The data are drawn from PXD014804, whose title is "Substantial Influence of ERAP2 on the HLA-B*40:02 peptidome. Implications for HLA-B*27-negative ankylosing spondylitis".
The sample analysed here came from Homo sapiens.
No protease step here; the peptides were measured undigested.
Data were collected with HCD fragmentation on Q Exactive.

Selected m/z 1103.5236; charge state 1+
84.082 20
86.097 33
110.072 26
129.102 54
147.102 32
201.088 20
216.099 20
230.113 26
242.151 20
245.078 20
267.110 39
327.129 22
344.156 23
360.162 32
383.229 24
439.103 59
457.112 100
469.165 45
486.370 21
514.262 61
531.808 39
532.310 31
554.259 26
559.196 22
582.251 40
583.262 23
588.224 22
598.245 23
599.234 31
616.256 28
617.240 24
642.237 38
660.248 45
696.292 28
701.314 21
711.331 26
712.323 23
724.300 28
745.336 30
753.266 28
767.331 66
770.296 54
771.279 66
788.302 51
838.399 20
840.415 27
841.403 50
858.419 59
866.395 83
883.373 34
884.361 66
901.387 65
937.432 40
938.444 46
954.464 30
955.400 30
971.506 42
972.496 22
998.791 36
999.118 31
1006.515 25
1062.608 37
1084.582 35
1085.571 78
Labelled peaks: b2 +AE (201.088), b5 +DEN (559.196), b6 +T (660.248), b7 +Q (788.302), b8 +I (901.387), b6-H2O (642.237), b7-H2O (770.296), b7-NH3 (771.279), b8-H2O (883.373), b8-NH3 (884.361), b9-NH3 (955.400), NTQ internal (344.156), imm(L/I) (86.097)
Rank 1: AEDENTQIAL
Reliability: near certain
Elemental formula: C45H74N12O20 | Precursor mass error: +1.9 ppm | Explained intensity: 23% | Bonds covered: 5 of 9 | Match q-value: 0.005 | Precursor neutral mass: 1102.516 Da | Order taken from the database: A1-E2, D3-N5, A9-L10